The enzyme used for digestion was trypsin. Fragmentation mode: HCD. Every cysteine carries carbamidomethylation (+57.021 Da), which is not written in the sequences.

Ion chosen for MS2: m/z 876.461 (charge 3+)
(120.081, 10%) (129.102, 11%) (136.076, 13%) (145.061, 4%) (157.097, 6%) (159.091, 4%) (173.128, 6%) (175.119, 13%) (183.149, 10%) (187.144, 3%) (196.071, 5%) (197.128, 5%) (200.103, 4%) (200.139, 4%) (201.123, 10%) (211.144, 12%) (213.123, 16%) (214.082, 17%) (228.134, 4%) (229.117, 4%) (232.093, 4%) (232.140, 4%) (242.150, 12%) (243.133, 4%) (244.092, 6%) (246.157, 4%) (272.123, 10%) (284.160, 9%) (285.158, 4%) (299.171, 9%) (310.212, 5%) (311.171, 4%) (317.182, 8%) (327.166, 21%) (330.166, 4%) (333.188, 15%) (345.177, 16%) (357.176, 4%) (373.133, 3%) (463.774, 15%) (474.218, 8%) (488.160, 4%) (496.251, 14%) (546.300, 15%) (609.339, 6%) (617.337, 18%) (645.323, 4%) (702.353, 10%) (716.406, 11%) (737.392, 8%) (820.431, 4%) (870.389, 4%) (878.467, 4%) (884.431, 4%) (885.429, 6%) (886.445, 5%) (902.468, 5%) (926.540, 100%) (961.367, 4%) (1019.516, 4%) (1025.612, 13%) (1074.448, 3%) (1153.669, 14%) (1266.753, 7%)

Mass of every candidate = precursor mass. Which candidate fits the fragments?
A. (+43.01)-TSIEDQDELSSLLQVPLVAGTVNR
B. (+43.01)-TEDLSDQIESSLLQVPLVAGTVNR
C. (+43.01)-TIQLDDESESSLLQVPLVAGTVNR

Best fit: A

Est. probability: 0.90
Assignments: b1+ (145.061); int. SI-CO (173.128); y1+ (175.119); int. PL-CO (183.149); int. VP (197.128); int. QV-CO (200.139); int. SI (201.123); int. PL (211.144); b2-H2O+ (214.082); int. QV (228.134); b2+ (232.093); int. LQ (242.150); int. IE (243.133); int. DQ (244.092); int. VPL (310.212); a3+ (317.182); b3-H2O+ (327.166); int. SIE (330.166); b3+ (345.177); int. EDQ (373.133); y9++ (463.774); b4+ (474.218); int. EDQD (488.160); y5+ (546.300); y6+ (617.337); y7+ (716.406); y9+ (926.540); b8+ (961.367); y10+ (1025.612); y11+ (1153.669); y12+ (1266.753)